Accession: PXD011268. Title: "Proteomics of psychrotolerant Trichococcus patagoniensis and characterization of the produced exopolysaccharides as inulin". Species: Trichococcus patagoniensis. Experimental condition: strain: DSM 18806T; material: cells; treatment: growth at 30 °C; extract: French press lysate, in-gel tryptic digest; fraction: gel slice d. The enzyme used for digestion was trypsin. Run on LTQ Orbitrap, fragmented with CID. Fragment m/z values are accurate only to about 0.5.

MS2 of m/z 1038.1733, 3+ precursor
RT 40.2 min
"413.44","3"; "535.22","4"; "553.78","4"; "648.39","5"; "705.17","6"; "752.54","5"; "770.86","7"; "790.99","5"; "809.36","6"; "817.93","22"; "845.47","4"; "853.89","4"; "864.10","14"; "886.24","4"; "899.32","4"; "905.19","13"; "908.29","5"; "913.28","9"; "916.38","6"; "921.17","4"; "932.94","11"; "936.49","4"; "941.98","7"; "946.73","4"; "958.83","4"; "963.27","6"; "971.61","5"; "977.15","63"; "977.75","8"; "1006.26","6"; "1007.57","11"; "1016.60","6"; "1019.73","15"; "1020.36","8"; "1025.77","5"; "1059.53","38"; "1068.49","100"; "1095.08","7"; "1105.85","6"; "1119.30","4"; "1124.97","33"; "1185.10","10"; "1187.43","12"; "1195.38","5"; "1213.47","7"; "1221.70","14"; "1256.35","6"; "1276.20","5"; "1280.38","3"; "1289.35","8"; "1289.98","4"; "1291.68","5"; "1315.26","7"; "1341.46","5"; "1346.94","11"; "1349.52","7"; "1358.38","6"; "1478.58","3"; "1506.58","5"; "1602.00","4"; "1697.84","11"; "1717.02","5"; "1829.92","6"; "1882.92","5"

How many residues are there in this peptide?
The peptide is 29 residues long.

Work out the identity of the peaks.
y7 705.17
y16++ or y8 817.93
b8 864.10
y17++ 899.32
y9 905.19
b17++ 946.73
y18++ 963.27
b9 977.15
y19++ 1019.73
y20-H2O++ 1059.53
y20++ 1068.49
y21++ 1124.97
b11 1187.43
b22-H2O++ 1195.38
b24-H2O++ 1280.38
b24++ 1289.35
b12 1315.26
b25++ 1346.94
b13 1478.58
y15 1506.58

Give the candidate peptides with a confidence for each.
1) SNLVM(ox)M(ox)GVLPLQYQTGQDAESLGLDGSEK | high, 99%

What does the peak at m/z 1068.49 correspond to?
That peak, m/z 1068.49, is y20++: the last 20 residues (PLQYQTGQDAESLGLDGSEK), charge 2+.